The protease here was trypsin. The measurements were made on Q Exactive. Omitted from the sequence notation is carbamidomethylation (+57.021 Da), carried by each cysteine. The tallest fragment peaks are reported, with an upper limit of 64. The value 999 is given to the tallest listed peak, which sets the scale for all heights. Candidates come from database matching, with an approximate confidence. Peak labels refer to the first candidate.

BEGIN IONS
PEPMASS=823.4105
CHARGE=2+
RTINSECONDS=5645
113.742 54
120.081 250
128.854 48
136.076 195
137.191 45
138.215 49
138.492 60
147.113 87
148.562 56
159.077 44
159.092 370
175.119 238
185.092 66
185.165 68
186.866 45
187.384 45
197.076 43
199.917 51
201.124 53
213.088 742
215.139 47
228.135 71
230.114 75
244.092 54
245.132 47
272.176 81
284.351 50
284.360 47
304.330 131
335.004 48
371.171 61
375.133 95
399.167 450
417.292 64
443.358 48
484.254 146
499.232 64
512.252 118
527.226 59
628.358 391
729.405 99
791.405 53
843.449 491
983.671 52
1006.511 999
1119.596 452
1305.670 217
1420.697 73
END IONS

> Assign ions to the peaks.
175.12 y1 +R | 628.36 y5 | 729.41 y6 +T | 843.45 y7 +N | 1006.51 y8 +Y | 1119.60 y9 +L | 1305.67 y10 +W | 1420.70 y11 +D | 527.23 b5 | 499.23 a5 | 185.09 int PD-CO | 213.09 int PD | 399.17 int PDW | 512.25 int PDWL | 136.08 imm. Y | 159.09 imm. W

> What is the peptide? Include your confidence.
1) GAPDWLYNTPWGLR | almost certain

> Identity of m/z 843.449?
At m/z 843.449 the ion is y7, which denotes the last 7 residues (NTPWGLR), charge 1+.

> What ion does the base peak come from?
m/z 1006.511 = y8; the last 8 residues (YNTPWGLR), charge 1+.

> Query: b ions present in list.
b5.